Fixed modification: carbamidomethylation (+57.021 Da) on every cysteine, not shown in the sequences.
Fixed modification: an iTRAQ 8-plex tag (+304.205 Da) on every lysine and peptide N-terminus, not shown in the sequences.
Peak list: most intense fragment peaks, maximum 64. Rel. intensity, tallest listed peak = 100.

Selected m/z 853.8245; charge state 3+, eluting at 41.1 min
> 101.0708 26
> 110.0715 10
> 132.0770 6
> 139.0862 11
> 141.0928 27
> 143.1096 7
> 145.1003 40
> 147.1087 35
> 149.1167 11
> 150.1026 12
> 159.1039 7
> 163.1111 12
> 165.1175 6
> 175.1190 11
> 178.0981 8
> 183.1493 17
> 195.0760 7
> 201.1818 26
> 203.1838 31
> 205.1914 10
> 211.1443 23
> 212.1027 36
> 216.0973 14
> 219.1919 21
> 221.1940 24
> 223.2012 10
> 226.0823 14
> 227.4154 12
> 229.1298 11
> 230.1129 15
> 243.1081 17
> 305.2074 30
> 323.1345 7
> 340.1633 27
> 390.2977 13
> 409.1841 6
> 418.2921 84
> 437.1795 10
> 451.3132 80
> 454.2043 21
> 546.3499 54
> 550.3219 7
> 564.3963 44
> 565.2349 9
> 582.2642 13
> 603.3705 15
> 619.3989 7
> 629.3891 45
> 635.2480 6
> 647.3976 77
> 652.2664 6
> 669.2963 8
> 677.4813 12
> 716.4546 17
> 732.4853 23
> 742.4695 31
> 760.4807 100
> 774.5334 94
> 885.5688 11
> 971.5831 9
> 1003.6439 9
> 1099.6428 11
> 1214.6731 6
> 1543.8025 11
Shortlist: {"IQTLPNQNQSQTQPLLK": "high, 99%"}
Modifications: only the fixed ones
Precursor error: -4.9 ppm
Bond coverage: 11 of 16
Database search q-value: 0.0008
Precursor neutral mass: 2558.452 Da
Order not shown by the fragments: P5-N6, N8-Q11, T12-Q13
Assignments:
Q immonium	101.07
internal-LP-CO	183.15
internal-LP	211.14
internal-PN	212.10
internal-QS	216.10
internal-QT	230.11
internal-NQ	243.11
cleaved tag	305.21
a1	390.30
b1	418.29
y1	451.31
internal-PNQN	454.20
b2	546.35
y2	564.40
a3	619.40
b3-H2O	629.39
b3	647.40
y3	677.48
a4	732.49
b4-H2O	742.47
b4	760.48
y4	774.53
y5-NH3	885.57
b6	971.58
y6	1003.64
b7	1099.64

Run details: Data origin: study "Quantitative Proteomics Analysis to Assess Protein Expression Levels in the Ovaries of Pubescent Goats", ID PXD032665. The origin of the sample is Capra hircus. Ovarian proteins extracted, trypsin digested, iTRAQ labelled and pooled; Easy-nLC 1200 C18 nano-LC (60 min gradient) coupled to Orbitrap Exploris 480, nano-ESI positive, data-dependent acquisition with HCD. Sample details: strain: Anhui white goat; material: ovary; itraq mix: prepubertal and pubertal ovaries. Proteins were digested with trypsin.